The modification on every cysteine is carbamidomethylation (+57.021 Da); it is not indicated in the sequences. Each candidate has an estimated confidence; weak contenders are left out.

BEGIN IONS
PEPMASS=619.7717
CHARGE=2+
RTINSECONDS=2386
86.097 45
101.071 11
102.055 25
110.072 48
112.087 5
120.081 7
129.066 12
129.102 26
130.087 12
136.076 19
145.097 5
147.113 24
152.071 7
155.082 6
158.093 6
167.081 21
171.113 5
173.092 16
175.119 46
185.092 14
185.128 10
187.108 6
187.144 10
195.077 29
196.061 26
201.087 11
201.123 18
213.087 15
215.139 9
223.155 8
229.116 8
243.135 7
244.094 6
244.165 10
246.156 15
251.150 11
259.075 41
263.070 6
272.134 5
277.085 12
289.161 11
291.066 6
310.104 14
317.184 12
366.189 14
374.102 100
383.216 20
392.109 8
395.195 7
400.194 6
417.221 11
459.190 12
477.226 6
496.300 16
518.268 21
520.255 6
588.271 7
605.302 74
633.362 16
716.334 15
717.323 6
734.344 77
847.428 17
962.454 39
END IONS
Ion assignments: y(1) at 175.119, y(2) at 289.161, y(3) at 417.221, y(4) at 518.268, y(5) at 605.302, y(6) at 734.344, y(7) at 847.428, y(8) at 962.454, b(2) at 277.085, b(3) at 392.109, y(1)-NH3 at 158.093, y(2)-NH3 at 272.134, y(3)-NH3 at 400.194, y(5)-NH3 at 588.271, y(6)-H2O at 716.334, y(6)-NH3 at 717.323, b(2)-CH4SO at 213.087, b(2)-H2O at 259.075, b(3)-H2O at 374.102, a(1) at 102.055, int. LE-CO at 215.139, int. LE at 243.135, int. M(ox)D at 263.070, imm. L/I at 86.097, imm. Q at 101.071, imm. R-NH3 at 112.087
Peptide call: EM(ox)DLESTQNR
Confidence: almost certain
Elemental formula: C47H79N15O22S
Theoretical neutral mass: 1237.5245 Da
Precursor mass error: +3.5 ppm
Matched intensity: 55%
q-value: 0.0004
Protein match: Rootletin-like coiled-coil domain-containing protein (lfi-1, A0A5E4LWV7)
Measured neutral mass: 1237.529 Da

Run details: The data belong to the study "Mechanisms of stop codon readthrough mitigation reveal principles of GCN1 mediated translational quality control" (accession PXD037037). Organisms in this study: Caenorhabditis elegans and Homo sapiens. The digesting enzyme was trypsin. Fragmentation: HCD; instrument: Q Exactive HF.